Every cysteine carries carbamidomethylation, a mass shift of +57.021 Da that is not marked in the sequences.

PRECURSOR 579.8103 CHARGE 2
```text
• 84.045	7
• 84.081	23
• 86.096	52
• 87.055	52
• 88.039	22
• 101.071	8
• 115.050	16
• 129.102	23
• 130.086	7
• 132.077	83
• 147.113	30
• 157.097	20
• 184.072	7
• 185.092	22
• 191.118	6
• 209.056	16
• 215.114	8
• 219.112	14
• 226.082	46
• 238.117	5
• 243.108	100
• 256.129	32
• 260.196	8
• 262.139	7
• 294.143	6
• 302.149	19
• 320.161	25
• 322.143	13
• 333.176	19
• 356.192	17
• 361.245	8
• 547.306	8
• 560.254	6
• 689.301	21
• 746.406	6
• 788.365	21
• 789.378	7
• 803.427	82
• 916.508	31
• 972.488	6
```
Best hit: NQIGAQTLADK
Match confidence: secure
PTMs: none | Formula: C48H83N15O18 | Calculated monoisotopic mass: 1157.6041 Da | Precursor error: +1.7 ppm | Protein: Endolytic peptidoglycan transglycosylase RlpA (rlpA, O26091) | Order not fixed by the main ion series: N1-Q2, A5-Q6, T7-L8
Ion assignments: immonium Q-NH3 84.045, immonium K-NH3 84.081, immonium L/I 86.096, a1 87.055, immonium D 88.039, immonium Q 101.071, y1-H2O 129.102, y1-NH3 130.086, y1 147.113, a2 215.114, b2-NH3 226.082, b2 243.108, y2 262.139, y3 333.176, b3 356.192, y5 547.306, y7 746.406, y8 803.427, y9 916.508

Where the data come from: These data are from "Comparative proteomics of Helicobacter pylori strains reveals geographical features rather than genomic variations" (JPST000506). Sample details: organism: Helicobacter pylori. The enzyme used for digestion was trypsin.